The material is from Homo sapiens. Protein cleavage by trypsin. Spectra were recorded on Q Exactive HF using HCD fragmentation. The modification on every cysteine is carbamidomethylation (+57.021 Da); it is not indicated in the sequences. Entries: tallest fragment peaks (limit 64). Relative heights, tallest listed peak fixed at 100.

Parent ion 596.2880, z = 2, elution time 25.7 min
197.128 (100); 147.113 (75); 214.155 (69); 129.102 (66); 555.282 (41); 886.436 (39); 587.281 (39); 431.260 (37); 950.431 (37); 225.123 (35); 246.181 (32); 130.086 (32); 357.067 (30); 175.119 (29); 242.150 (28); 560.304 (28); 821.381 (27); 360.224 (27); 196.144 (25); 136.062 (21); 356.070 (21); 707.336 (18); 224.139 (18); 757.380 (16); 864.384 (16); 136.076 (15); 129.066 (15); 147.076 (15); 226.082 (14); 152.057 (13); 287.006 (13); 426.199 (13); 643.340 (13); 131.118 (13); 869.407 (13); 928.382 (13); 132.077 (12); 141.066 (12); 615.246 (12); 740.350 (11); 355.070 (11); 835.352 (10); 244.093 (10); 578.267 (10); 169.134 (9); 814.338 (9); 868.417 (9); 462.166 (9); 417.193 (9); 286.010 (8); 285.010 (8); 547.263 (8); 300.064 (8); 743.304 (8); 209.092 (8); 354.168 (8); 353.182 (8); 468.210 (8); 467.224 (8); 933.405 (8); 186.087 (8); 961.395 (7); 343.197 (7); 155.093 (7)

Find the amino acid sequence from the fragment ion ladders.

Precursor neutral mass is 1190.561 Da (m/z 596.2880, charge state 2+).

Reading from the C-terminal end, the y series starts at water plus a proton (19.018):
y1 147.113: +128.095 = K
y2 246.181: +99.068 = V
y3 360.224: +114.043 = N
y4 431.260: +71.036 = A
y5 560.304: +129.044 = E
y6 707.336: +147.032 = M(+15.99)
y7 821.381: +114.045 = N
y8 950.431: +129.050 = E
From the last y ion to the intact peptide (MH+): 241.14 = maybe L/I + Q; order not shown

Combined: [241.14]ENM[+15.9949]EANVK. These steps give only the mass of each gap.

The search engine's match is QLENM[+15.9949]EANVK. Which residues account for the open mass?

The gap of 241.14 is QL, calculated 241.143.
Total: 1190.560 Da calculated, 1190.561 Da from the precursor.

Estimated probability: 99%
Peaks accounted for:
147.113,y1
214.155,a2
129.102,y1-H2O
587.281,precursor-H2O++
431.260,y4
950.431,y8
225.123,b2-NH3
246.181,y2
130.086,y1-NH3
242.150,b2
560.304,y5
821.381,y7
360.224,y3
707.336,y6
224.139,b2-H2O
757.380,y7-CH4SO
226.082,int. EN-H2O
643.340,y6-CH4SO
928.382,b8-H2O
615.246,b5-NH3
244.093,int. EN
814.338,b7-H2O
462.166,int. NM[+15.9949]EA
743.304,b6-H2O
353.182,b3-H2O
468.210,b4-NH3
467.224,b4-H2O
933.405,y8-NH3
186.087,int. AN
343.197,a3